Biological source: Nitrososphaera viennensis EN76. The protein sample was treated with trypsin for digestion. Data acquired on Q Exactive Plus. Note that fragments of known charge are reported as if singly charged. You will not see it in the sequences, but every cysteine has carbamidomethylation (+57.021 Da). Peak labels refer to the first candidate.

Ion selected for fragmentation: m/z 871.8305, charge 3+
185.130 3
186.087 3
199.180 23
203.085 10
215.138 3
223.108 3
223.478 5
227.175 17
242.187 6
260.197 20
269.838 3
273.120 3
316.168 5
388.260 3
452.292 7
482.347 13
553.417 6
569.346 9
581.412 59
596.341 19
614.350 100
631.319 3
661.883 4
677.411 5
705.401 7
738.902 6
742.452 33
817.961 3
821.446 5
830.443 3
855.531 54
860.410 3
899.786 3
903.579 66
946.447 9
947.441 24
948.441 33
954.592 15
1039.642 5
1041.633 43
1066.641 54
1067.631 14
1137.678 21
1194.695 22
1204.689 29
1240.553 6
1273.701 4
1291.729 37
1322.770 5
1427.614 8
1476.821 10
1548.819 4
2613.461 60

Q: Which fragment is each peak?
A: 186.087 GQ internal | 199.180 a2 | 227.175 b2 | 242.187 y2-H2O | 260.197 y2 | 273.120 GQS internal | 388.260 b7²⁺ | 452.292 b8²⁺ | 482.347 b4 | 553.417 a5 | 569.346 b10²⁺ | 581.412 b5 | 596.341 y6-H2O | 614.350 y6 | 661.883 b12²⁺ | 705.401 b13²⁺ | 738.902 y14²⁺ | 742.452 y7 | 821.446 b15-H2O²⁺ | 830.443 b15²⁺ | 855.531 y8 | 903.579 b8 | 954.592 y9 | 1041.633 y10 | 1066.641 b9 | 1137.678 b10 | 1194.695 b11 | 1204.689 y11 | 1273.701 y12-H2O | 1291.729 y12 | 1322.770 b12 | 1476.821 y14 | 2613.461 prec

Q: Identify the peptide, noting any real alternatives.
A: LIVRVPPQYAGQSYSVIKPAGELK
Probability correct: 0.99
Next best: none

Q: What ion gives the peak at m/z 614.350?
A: m/z 614.350 is due to y6, that is, the last 6 residues (PAGELK), charge 1+.

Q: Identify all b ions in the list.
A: b2, b4, b5, b7, b8, b9, b10, b11, b12, b13 and b15.

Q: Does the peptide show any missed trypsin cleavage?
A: Yes: after R4 (1 in all).